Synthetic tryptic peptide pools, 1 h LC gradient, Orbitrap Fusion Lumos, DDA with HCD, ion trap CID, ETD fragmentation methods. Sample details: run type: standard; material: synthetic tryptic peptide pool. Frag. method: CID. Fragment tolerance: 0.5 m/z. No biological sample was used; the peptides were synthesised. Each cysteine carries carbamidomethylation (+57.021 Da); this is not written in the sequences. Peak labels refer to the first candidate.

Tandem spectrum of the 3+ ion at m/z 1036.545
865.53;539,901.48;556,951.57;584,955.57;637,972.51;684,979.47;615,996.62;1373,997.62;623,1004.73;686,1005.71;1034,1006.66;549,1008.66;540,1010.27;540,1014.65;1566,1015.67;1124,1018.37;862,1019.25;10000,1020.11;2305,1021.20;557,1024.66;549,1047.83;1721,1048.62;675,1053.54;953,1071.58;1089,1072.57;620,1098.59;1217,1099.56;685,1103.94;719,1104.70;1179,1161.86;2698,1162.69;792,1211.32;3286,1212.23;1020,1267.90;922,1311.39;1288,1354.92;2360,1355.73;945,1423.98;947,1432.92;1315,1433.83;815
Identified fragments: 951.57 y9, 1098.59 y10 +F, 865.53 y15^2, 1019.25 y18^2 +PPL, 1047.83 y19^2 +G, 1161.86 y21^2 +DL, 1211.32 y22^2 +V, 1267.90 y23^2 +L, 1311.39 y24^2 +S, 1354.92 y25^2 +S, 901.48 b10, 1014.65 b11 +L, 1071.58 b12 +G, 1005.71 b20^2, 1432.92 b28^2, 1053.54 b12-H2O, 1423.98 b28-H2O^2, 996.62 b11-H2O or b20-H2O^2, 1015.67 b11 isotope, 1072.57 b12 isotope, 1099.56 y10 isotope
Proposed peptides:
#1 SAAGLSSLVDLGPPLM(ox)EKQVFAYSTATIPK 90%
Chemical formula: C140H227N33O44S
Explained intensity: 70%
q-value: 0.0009
Neutral mass: 3106.613 Da
Order taken from the database: S1-L5, P13-L15, M16-V20, A22-I28, P29-K30